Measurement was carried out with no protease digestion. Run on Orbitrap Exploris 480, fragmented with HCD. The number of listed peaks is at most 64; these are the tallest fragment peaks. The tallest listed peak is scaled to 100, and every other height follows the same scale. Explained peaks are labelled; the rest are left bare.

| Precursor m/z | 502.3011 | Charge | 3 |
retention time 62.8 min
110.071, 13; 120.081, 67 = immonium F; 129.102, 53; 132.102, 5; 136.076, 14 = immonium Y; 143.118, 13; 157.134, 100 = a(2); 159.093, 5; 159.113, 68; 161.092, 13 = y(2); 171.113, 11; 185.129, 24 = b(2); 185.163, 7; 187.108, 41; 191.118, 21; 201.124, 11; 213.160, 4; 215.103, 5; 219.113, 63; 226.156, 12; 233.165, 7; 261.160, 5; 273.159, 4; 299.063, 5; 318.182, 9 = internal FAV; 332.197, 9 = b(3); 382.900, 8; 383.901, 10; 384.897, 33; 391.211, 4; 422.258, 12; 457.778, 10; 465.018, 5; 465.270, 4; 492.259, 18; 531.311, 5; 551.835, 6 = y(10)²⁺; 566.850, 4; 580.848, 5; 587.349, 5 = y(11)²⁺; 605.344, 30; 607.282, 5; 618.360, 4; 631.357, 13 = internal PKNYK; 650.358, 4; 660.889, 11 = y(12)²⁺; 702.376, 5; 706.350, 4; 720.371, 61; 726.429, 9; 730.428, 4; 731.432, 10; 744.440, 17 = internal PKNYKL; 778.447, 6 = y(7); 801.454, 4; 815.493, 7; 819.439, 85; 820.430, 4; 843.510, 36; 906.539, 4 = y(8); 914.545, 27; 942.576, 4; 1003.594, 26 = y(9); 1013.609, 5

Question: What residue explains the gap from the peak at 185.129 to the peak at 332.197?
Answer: The distance between the peaks is 147.068, which fits the residue mass of phenylalanine (F), 147.068.

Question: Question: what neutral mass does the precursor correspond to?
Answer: The calculation (m/z − 1.00728) × 3 returns 1503.881 Da.

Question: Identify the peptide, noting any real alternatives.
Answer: ALFAVPKNYKLVAA (confidence 0.99)
Likely co-fragmented peptide: SVVDLTCRL/2 at m/z 503.27, with y(1) 132.102, b(2) 187.108, y(3) 391.211, y(4) 492.259, y(5) 605.344, y(6) 720.371, y(7) 819.439